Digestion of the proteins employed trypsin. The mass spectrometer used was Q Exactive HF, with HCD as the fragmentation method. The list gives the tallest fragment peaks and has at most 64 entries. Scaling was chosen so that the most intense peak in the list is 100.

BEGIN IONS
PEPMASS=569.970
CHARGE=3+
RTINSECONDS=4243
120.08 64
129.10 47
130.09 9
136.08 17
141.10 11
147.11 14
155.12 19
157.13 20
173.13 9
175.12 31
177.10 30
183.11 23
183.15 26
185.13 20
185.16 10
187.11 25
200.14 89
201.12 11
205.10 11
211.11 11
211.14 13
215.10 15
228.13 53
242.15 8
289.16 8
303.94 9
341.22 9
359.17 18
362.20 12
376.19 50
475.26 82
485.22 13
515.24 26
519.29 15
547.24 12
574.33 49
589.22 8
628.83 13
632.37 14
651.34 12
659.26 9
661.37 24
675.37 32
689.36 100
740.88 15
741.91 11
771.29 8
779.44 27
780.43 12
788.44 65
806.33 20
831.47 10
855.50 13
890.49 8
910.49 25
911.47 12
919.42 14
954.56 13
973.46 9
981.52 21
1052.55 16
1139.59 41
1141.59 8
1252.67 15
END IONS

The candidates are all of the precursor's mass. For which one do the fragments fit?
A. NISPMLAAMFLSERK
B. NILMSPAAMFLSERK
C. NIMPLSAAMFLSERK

C
Matching b and y ions: 9 for A, 10 for B and 13 for C.

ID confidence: confident, 99%
Peak assignments: 120.08 -> F immonium | 129.10 -> y1-H2O | 130.09 -> y1-NH3 | 147.11 -> y1 | 200.14 -> a2 | 211.11 -> b2-NH3 | 228.13 -> b2 | 359.17 -> b3 | 519.29 -> y4 | 632.37 -> y5 | 675.37 -> y12++ | 740.88 -> y13++ | 779.44 -> y6 | 910.49 -> y7 | 981.52 -> y8 | 1052.55 -> y9 | 1139.59 -> y10 | 1252.67 -> y11